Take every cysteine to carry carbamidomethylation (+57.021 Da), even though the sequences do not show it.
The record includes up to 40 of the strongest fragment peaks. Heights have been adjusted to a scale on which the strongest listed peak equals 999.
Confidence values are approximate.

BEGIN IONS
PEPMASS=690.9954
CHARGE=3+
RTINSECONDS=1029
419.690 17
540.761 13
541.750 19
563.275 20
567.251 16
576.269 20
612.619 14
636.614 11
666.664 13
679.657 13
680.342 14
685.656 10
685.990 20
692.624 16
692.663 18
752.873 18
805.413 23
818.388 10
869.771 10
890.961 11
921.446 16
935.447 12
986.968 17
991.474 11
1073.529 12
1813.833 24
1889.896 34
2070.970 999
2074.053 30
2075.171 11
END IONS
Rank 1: QAQQE(-18.01)RDELADEIANSSGK
Est. probability: 0.30
Other possibilities: QAQQERD(-18.01)ELADEIANSSGK [0.05]
Precursor neutral mass: 2069.964 Da
Peaks accounted for under the best match:
- 563.275: y6
- 805.413: y8
- 991.474: y10
- 752.873: y14^2+
- 567.251: b5
- 419.690: b7^2+
- 540.761: b9^2+
- 576.269: b10^2+
- 2070.970: prec

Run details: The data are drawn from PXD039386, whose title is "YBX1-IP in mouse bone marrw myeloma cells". Sample origin: Mus musculus. Sample conditions: material: bone marrow myeloma cells; treatment: immunoprecipitation with anti-YBX1 antibody; extract: YBX1 immunoprecipitate, in-gel trypsin digest. The protease here was trypsin. Which instrument and fragmentation? Q Exactive HF and CID.